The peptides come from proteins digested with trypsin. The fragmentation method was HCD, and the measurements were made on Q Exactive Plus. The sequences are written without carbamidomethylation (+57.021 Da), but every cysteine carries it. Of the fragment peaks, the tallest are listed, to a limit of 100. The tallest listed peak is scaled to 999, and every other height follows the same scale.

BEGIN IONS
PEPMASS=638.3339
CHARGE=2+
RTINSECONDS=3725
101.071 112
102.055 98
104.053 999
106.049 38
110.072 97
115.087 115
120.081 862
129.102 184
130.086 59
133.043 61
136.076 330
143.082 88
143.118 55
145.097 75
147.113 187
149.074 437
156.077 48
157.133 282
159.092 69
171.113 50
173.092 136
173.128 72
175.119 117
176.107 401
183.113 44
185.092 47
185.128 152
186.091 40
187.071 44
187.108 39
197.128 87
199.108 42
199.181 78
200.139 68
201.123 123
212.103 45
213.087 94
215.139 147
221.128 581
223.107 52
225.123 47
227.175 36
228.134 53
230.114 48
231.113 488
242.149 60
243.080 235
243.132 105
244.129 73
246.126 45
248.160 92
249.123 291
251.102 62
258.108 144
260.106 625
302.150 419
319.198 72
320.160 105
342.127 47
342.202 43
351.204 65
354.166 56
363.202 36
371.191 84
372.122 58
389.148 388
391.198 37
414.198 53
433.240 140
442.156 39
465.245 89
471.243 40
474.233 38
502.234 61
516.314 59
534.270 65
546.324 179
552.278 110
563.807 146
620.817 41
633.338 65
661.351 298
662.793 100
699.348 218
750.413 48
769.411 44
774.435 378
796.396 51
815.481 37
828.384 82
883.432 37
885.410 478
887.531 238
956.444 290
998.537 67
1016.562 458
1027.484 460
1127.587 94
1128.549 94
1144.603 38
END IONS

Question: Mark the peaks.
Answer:
101.071 imm Q
102.055 imm E
104.053 imm M
129.102 y1-H2O+
130.086 y1-NH3+
147.113 y1+
243.080 b2-NH3+
248.160 y2+
260.106 b2+
319.198 y3+
342.202 IID internal
371.191 QEI internal
372.122 b3-NH3+
389.148 b3+
414.198 DLNA internal
433.240 y4+
471.243 EIID internal
502.234 b4+
546.324 y5+
563.807 y10-H2O++
661.351 y6+
774.435 y7+
1016.562 y9+
1127.587 y10-NH3+

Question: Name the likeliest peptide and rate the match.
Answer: MQEIIDLNATK
Assignment confidence: 99%